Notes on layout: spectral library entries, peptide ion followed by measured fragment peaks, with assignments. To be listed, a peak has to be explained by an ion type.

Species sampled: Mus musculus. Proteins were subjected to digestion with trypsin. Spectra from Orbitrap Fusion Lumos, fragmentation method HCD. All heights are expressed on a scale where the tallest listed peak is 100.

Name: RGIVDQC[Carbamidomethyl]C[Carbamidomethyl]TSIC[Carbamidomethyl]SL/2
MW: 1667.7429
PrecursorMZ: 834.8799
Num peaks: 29
132.102 4 y1
133.044 16 imm. C(cam)
219.135 13 y2
220.076 6 internal C[Carbamidomethyl]S-CO
248.071 21 internal C[Carbamidomethyl]S
274.124 6 internal IC[Carbamidomethyl]
327.215 4 b3
361.154 16 y3-H2O
379.166 52 y3
426.282 14 b4
536.738 4 b9-H2O 2+
541.313 12 b5
545.745 4 b9 2+
580.255 27 b10-H2O 2+
589.259 8 b10 2+
636.799 11 b11-H2O 2+
669.371 10 b6
725.817 3 b12 2+
829.397 12 b7
989.434 12 b8
1062.490 4 a9
1090.481 24 b9
1159.505 26 b10-H2O
1160.493 7 b10-NH3
1177.514 39 b10
1262.603 30 a11
1272.594 4 b11-H2O
1290.597 100 b11
1450.626 17 b12
Conf.: very high, 99%